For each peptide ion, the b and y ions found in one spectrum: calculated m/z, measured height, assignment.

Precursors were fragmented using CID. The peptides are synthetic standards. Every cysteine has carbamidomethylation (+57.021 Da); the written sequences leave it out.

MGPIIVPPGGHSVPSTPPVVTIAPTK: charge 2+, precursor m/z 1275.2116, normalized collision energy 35
416.250:20 "y4"
512.290:30 "b5"
611.359:80 "b6"
630.382:20 "y6"
919.507:20 "b10"
970.036:999 "y20^2+"
1019.570:110 "y21^2+"
1022.624:100 "y10"
1056.566:30 "b11"
1076.112:20 "y22^2+"
1143.598:20 "b12"
1210.704:20 "y12"
1242.666:140 "b13"
1307.757:250 "y13"
1406.825:30 "y14"
1493.857:40 "y15"
1527.799:40 "b16"
1630.916:30 "y16"
1687.938:10 "y17"
1744.959:30 "y18"
1842.012:30 "y19"
1939.065:440 "y20"

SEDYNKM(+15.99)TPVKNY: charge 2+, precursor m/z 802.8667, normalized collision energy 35
296.124:110 "y2"
332.109:120 "b3"
424.219:290 "y3"
493.200:20 "b8^2+"
495.172:60 "b4"
523.287:30 "y4"
541.727:20 "b9^2+"
555.784:30 "y9^2+"
591.261:50 "b10^2+"
609.215:90 "b5"
620.340:539 "y5"
637.316:579 "y10^2+"
655.308:230 "b11^2+"
694.829:999 "y11^2+"
712.330:829 "b12^2+"
721.388:529 "y6"
737.310:90 "b6"
759.351:80 "y12^2+"
868.423:140 "y7"
884.345:110 "b7"
985.393:430 "b8"
996.518:170 "y8"
1082.446:10 "b9"
1110.561:160 "y9"
1181.514:420 "b10"
1273.625:30 "y10"
1309.609:170 "b11"
1388.651:40 "y11"

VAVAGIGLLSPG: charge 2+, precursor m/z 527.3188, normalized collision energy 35
171.113:20 "b2"
173.092:310 "y2"
260.124:380 "y3"
270.181:50 "b3"
341.218:70 "b4"
373.208:60 "y4"
398.240:50 "b5"
486.292:100 "y5"
511.324:999 "b6"
543.314:909 "y6"
568.345:60 "b7"
656.398:50 "y7"
681.429:120 "b8"
713.419:130 "y8"
784.456:110 "y9"
794.513:669 "b9"
881.545:699 "b10"
883.525:30 "y10"

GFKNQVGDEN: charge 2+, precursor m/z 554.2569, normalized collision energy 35
205.097:36 "b2"
262.103:91 "y2"
333.192:54 "b3"
377.130:54 "y3"
423.709:54 "b8^2+"
434.152:527 "y4"
447.235:54 "b4"
452.212:91 "y8^2+"
488.230:963 "b9^2+"
525.746:91 "y9^2+"
533.220:363 "y5"
575.294:254 "b5"
661.279:145 "y6"
674.362:999 "b6"
731.383:109 "b7"
775.322:400 "y7"
846.410:236 "b8"
903.417:218 "y8"
975.453:309 "b9"

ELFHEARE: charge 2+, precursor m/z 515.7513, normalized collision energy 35
243.134:170 "b2"
304.162:90 "y2"
321.154:569 "y5^2+"
328.656:20 "b5^2+"
364.174:20 "b6^2+"
375.199:400 "y3"
390.202:40 "b3"
394.688:879 "y6^2+"
442.225:370 "b7^2+"
451.230:330 "y7^2+"
504.241:569 "y4"
527.261:70 "b4"
641.300:509 "y5"
656.304:150 "b5"
727.341:50 "b6"
788.369:999 "y6"
901.453:529 "y7"

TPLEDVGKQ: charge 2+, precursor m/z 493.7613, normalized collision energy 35
147.076:234 "y1"
199.108:182 "b2"
216.134:39 "y4^2+"
273.648:39 "y5^2+"
275.171:117 "y2"
312.192:246 "b3"
332.193:298 "y3"
394.711:156 "y7^2+"
420.727:117 "b8^2+"
431.261:675 "y4"
441.234:389 "b4"
443.237:999 "y8^2+"
546.288:558 "y5"
556.261:519 "b5"
655.330:350 "b6"
675.331:519 "y6"
712.351:298 "b7"
788.415:493 "y7"
840.446:818 "b8"
885.468:39 "y8"

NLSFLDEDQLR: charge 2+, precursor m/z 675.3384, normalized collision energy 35
228.134:210 "b2"
288.203:50 "y2"
315.166:70 "b3"
330.669:10 "y5^2+"
416.262:70 "y3"
444.725:200 "y7^2+"
462.235:40 "b4"
518.259:20 "y8^2+"
531.289:170 "y4"
561.775:120 "y9^2+"
575.319:200 "b5"
618.317:80 "y10^2+"
660.331:160 "y5"
690.346:50 "b6"
775.358:749 "y6"
819.388:70 "b7"
888.442:639 "y7"
934.415:40 "b8"
1035.510:549 "y8"
1062.474:40 "b9"
1122.543:999 "y9"
1175.558:70 "b10"

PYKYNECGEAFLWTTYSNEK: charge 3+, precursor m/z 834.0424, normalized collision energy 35
261.123:30 "b2"
276.155:30 "y2"
389.218:70 "b3"
390.198:90 "y3"
398.187:10 "b6^2+"
421.698:10 "y7^2+"
477.230:170 "y4"
478.203:40 "b7^2+"
506.713:10 "b8^2+"
514.738:70 "y8^2+"
552.282:30 "b4"
571.280:70 "y9^2+"
606.753:80 "b10^2+"
640.294:270 "y5"
644.814:60 "y10^2+"
666.325:150 "b5"
680.287:210 "b11^2+"
736.829:380 "b12^2+"
741.341:390 "y6"
744.854:80 "y12^2+"
773.365:80 "y13^2+"
795.367:150 "b6"
842.389:529 "y7"
853.380:20 "y14^2+"
880.393:120 "b14^2+"
917.901:40 "y15^2+"
930.917:110 "b15^2+"
955.398:70 "b7"
974.923:20 "y16^2+"
1012.419:120 "b8"
1028.468:999 "y8"
1055.964:90 "b17^2+"
1056.454:130 "y17^2+"
1112.986:80 "b18^2+"
1120.502:120 "y18^2+"
1141.462:320 "b9"
1177.507:110 "b19^2+"
1202.034:30 "y19^2+"
1212.499:80 "b10"
1288.621:110 "y10"
1359.658:100 "y11"
1472.651:70 "b12"

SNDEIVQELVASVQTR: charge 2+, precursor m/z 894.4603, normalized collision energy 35
276.167:10 "y2"
404.225:140 "y3"
446.152:20 "b4"
503.294:160 "y4"
559.236:40 "b5"
590.326:579 "y5"
658.304:80 "b6"
661.363:539 "y6"
736.409:20 "y13^2+"
760.431:999 "y7"
786.363:60 "b7"
873.515:120 "y8"
915.405:50 "b8"
1002.558:90 "y9"
1028.490:130 "b9"
1127.558:300 "b10"
1130.616:140 "y10"
1198.595:320 "b11"
1229.685:130 "y11"
1285.627:110 "b12"
1342.769:20 "y12"
1384.695:20 "b13"
1512.754:20 "b14"
1613.802:20 "b15"

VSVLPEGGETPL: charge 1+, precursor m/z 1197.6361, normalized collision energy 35
573.288:20 "y6"
625.356:30 "b6"
682.377:40 "b7"
739.398:50 "b8"
799.383:869 "y8"
868.441:190 "b9"
912.467:210 "y9"
969.489:999 "b10"
1011.536:40 "y10"
1066.542:40 "b11"
1098.568:20 "y11"